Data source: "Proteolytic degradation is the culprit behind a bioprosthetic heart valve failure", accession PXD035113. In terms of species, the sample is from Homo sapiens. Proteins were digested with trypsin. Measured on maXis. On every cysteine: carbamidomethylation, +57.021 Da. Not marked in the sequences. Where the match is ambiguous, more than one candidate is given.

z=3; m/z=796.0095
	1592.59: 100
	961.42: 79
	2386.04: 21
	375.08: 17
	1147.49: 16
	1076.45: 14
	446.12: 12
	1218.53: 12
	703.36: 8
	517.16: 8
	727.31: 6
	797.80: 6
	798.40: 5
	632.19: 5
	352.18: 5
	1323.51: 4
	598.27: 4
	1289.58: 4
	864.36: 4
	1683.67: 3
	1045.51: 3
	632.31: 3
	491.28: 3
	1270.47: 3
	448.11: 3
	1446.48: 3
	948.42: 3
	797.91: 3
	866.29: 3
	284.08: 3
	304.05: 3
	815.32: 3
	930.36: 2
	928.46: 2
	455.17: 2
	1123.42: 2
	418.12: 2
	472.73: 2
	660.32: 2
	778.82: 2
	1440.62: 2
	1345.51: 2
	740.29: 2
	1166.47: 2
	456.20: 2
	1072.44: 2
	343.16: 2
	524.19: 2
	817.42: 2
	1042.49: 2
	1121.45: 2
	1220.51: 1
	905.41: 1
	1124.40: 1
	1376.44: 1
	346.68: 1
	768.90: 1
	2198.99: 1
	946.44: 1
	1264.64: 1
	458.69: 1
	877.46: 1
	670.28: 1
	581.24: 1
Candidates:
- GMDSCKGDSGGAFAVQDPN(+0.98)DKTK (likely)
Matched peaks:
703.36,y6+
352.18,y6++
1323.51,b14-H2O+
1683.67,b17+
1045.51,y9+
632.31,y11++
491.28,y4+
1270.47,b13+
1123.42,b12+
946.44,y8+